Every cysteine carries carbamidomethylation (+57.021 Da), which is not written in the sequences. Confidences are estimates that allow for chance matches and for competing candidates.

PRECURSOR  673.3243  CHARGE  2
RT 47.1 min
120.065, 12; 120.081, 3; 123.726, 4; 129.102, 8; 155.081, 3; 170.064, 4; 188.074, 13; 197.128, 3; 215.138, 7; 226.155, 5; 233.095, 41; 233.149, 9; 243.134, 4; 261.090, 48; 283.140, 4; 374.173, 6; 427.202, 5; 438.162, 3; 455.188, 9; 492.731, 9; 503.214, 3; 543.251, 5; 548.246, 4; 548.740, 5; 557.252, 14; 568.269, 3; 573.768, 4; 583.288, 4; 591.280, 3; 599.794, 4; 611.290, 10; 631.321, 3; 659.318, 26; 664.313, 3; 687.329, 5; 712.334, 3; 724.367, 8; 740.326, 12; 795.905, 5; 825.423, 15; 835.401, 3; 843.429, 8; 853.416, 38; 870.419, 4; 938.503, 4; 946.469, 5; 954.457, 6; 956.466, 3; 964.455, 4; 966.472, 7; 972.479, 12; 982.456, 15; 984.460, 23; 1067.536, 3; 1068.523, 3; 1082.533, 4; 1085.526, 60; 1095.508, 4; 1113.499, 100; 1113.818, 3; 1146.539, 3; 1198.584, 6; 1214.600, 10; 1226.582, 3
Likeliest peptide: MELERPGGNEIT
Certainty: 99%
Formula: C55H92N16O21S
Monoisotopic mass: 1344.6344 Da
Mass error: -0.2 ppm
Matched intensity: 61%
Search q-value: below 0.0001
Protein: Fibrinogen alpha chain (FGA, P02671)
Organism: Homo sapiens
Measured neutral mass: 1344.634 Da
Specificity: one end was not made by the enzyme
Stretches of unproven order: P6-G8
Interpreted peaks: 120.065 [y1 +T] | 233.149 [y2 +I] | 687.329 [y7] | 843.429 [y8 +R] | 972.479 [y9 +E] | 1214.600 [y11 +EL] | 261.090 [b2 +ME] | 374.173 [b3 +L] | 503.214 [b4 +E] | 659.318 [b5 +R] | 870.419 [b8 +PGG] | 984.460 [b9 +N] | 492.731 [b9^2] | 1113.499 [b10 +E] | 557.252 [b10^2] | 1226.582 [b11 +I] | 215.138 [y2-H2O] | 825.423 [y8-H2O] | 954.457 [y9-H2O] | 1068.523 [y10-NH3] | 548.246 [b10-H2O^2] | 548.740 [b10-NH3^2] | 233.095 [a2] | 631.321 [a5] | 956.466 [a9] | 1198.584 [a11] | 664.313 [parent-H2O^2] | 155.081 [int PG] | 243.134 [int EL] | 455.188 [int PGGNE] | 568.269 [int PGGNEI]

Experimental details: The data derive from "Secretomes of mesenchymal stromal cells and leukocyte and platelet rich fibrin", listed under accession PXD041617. The sample was prepared from Homo sapiens. Sample details: material: L-PRF conditioned medium; extract: conditioned medium, 3 kDa ultrafiltration. Digestion enzyme: trypsin. Setup: LTQ Orbitrap Elite, HCD.